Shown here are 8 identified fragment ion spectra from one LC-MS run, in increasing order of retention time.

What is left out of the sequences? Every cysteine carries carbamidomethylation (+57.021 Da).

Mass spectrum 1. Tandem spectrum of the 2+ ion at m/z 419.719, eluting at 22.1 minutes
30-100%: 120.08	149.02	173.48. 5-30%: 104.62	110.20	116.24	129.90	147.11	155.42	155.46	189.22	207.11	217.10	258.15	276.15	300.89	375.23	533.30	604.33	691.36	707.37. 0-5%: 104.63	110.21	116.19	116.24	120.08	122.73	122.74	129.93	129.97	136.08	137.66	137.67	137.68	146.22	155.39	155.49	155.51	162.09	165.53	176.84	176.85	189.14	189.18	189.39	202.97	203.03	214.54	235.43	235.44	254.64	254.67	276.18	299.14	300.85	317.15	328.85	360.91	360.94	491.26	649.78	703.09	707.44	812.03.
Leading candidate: FSASAVEK
Confidence: secure, 99%
Bonds covered: 6 of 7
Protein's organism: Nitratidesulfovibrio vulgaris
Residues the ladder does not order: S4-A5
Fragment matches: {"120.08": "Imm-F", "147.11": "y1", "207.11": "a2", "217.10": "b2-H2O", "258.15": "y2-H2O", "276.15": "y2", "317.15": "SASA internal", "375.23": "y3", "533.30": "y5", "604.33": "y6", "691.36": "y7"}

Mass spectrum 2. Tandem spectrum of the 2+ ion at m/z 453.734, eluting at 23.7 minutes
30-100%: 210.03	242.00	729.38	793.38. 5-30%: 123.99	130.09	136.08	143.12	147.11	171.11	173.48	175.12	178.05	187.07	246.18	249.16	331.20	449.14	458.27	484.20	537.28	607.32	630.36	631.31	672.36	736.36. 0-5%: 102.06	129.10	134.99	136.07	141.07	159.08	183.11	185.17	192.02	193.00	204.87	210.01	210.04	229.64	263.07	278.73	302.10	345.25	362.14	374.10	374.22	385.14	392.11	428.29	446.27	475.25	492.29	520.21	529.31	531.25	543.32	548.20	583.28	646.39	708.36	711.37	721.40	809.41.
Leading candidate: LGEDM[+15.9949]VVK
Confidence: secure, 99%
Bonds covered: 7 of 7
Protein's organism: Nitratidesulfovibrio vulgaris
Residues the ladder does not order: none
Fragment matches: {"102.06": "Imm-E", "129.10": "y1-H2O", "130.09": "y1-NH3", "143.12": "a2", "147.11": "y1", "171.11": "b2", "246.18": "y2", "302.10": "GED internal", "345.25": "y3", "362.14": "DM[+15.9949]V internal", "374.10": "EDM[+15.9949]-H2O internal", "392.11": "EDM[+15.9949] internal", "428.29": "y4-CH4SO", "449.14": "GEDM[+15.9949] internal", "492.29": "y4", "543.32": "y5-CH4SO", "607.32": "y5", "672.36": "y6-CH4SO", "729.38": "y7-CH4SO", "736.36": "y6", "793.38": "y7"}

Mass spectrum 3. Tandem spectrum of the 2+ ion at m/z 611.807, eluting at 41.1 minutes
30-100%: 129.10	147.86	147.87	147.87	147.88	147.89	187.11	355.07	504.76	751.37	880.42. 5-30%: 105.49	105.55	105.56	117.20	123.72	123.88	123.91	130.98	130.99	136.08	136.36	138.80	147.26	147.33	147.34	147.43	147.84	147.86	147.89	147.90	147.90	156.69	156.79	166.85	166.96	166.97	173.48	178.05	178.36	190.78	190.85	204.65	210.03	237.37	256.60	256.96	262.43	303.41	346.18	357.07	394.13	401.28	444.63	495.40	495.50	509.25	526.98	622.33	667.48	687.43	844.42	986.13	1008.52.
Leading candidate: DVKEEIYGNR
Confidence: secure, 99%
Bonds covered: 6 of 9
Protein's organism: Nitratidesulfovibrio vulgaris
Residues the ladder does not order: D1-V2, G8-R10
Fragment matches: {"136.08": "Imm-Y", "187.11": "a2", "346.18": "y3", "504.76": "y8++", "509.25": "y4", "622.33": "y5", "751.37": "y6", "880.42": "y7", "1008.52": "y8"}

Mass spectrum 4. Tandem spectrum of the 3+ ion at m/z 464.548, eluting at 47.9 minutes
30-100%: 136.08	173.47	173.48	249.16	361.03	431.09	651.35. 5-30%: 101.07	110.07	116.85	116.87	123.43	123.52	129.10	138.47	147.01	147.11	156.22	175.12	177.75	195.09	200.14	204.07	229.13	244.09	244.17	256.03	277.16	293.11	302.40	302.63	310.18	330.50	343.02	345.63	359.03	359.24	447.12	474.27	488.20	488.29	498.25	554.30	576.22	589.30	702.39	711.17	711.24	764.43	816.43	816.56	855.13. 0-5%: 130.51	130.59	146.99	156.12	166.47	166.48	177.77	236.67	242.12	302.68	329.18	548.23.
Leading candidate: DEHGHNLDGAQAK
Confidence: probable, 90%
Bonds covered: 6 of 12
Protein's organism: Nitratidesulfovibrio vulgaris
Residues the ladder does not order: D1-H5, A10-A12
Fragment matches: {"101.07": "Imm-Q", "110.07": "Imm-H", "129.10": "y1-H2O", "147.11": "y1", "200.14": "y2-H2O", "329.18": "y3-NH3", "345.63": "b6++", "474.27": "y5", "488.20": "b9++", "548.23": "a5", "576.22": "b5", "589.30": "y6", "702.39": "y7", "816.43": "y8"}

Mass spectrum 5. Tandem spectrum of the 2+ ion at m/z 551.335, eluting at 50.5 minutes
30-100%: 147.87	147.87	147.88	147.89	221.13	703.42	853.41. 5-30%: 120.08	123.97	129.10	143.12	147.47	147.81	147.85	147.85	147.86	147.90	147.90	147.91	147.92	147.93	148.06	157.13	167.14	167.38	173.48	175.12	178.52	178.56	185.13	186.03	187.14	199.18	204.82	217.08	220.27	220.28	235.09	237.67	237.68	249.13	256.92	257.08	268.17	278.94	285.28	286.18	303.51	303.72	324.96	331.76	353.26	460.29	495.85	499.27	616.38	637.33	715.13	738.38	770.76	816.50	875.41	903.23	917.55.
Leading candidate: LATLSGVAITR
Confidence: secure, 99%
Bonds covered: 6 of 10
Protein's organism: Nitratidesulfovibrio vulgaris
Residues the ladder does not order: L1-A2, G6-V7, A8-T10
Fragment matches: {"157.13": "a2", "175.12": "y1", "185.13": "b2", "268.17": "b3-H2O", "286.18": "b3", "460.29": "y4", "616.38": "y6", "703.42": "y7", "816.50": "y8", "917.55": "y9"}

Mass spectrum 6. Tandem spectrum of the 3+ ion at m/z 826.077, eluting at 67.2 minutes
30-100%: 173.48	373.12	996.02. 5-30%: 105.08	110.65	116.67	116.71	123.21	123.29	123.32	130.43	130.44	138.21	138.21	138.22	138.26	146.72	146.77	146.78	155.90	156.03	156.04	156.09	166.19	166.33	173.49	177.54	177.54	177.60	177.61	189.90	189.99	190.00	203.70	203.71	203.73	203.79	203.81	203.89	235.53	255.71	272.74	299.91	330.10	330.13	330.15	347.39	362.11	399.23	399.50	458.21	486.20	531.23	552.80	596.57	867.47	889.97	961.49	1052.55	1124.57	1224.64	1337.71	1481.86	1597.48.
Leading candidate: CPDIPDGADVVITAGQPKPGDTPR
Confidence: probable, 90%
Bonds covered: 7 of 23
Protein's organism: Nitratidesulfovibrio vulgaris
Residues the ladder does not order: C1-D3, P5-D6, G7-V11, T13-A14, G15-Q16, P17-R24
Fragment matches: {"373.12": "b3", "458.21": "a4", "486.20": "b4", "867.47": "y8", "889.97": "y18++", "996.02": "y20++", "1052.55": "y10", "1224.64": "y12", "1337.71": "y13"}

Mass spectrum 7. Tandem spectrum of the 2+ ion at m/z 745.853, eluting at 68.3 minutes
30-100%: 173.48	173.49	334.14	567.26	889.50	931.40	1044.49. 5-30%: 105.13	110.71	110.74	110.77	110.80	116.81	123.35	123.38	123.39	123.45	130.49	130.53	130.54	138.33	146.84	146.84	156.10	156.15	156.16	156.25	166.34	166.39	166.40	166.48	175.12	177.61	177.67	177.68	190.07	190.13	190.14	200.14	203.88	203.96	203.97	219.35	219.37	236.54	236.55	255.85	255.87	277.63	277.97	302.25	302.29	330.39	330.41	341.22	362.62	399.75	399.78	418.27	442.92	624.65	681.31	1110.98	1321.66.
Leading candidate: AFDLIYSNPCYK
Confidence: probable, 90%
Bonds covered: 5 of 11
Protein's organism: Nitratidesulfovibrio vulgaris
Residues the ladder does not order: A1-D3, Y6-S7, P9-K12
Fragment matches: {"334.14": "b3", "567.26": "y4", "681.31": "y5", "931.40": "y7", "1044.49": "y8"}

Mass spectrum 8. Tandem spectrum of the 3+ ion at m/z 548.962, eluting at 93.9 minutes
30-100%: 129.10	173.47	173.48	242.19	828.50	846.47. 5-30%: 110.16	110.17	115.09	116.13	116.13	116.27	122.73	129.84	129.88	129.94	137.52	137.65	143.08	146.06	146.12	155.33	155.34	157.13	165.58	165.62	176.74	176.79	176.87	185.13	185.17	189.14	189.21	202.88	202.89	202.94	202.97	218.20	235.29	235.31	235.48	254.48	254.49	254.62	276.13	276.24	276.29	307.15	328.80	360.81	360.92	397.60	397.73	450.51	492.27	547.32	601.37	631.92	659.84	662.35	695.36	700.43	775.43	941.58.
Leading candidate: AALASTFHALDTVTAR
Confidence: secure, 99%
Bonds covered: 8 of 15
Protein's organism: Nitratidesulfovibrio vulgaris
Residues the ladder does not order: S5-F7, T12-R16
Fragment matches: {"115.09": "a2", "143.08": "b2", "492.27": "b10++", "547.32": "y5", "659.84": "y12++", "662.35": "b7", "695.36": "y13++", "775.43": "y7", "846.47": "y8"}

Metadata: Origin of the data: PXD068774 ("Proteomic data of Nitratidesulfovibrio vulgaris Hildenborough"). Source species: Nitratidesulfovibrio vulgaris str. Hildenborough. Cell pellets freeze-thaw lysed, deoxycholate, DTT/IAA, in-solution trypsin digestion, BSA spike, C18 ziptip desalting; nanoLC C18 120-min gradient, Orbitrap Fusion positive mode, CID MS2 in ion trap, label-free. Sample conditions: strain: Hildenborough DSM 644; material: whole cell pellet; treatment: no sulfamethoxazole; dose: 0 µM; medium: hydrogen, acetate, sulfate; time: day 31, late stationary phase; extract: tryptic digest of crude extract. Digestion: trypsin. Spectra were recorded on Orbitrap Fusion using HCD fragmentation.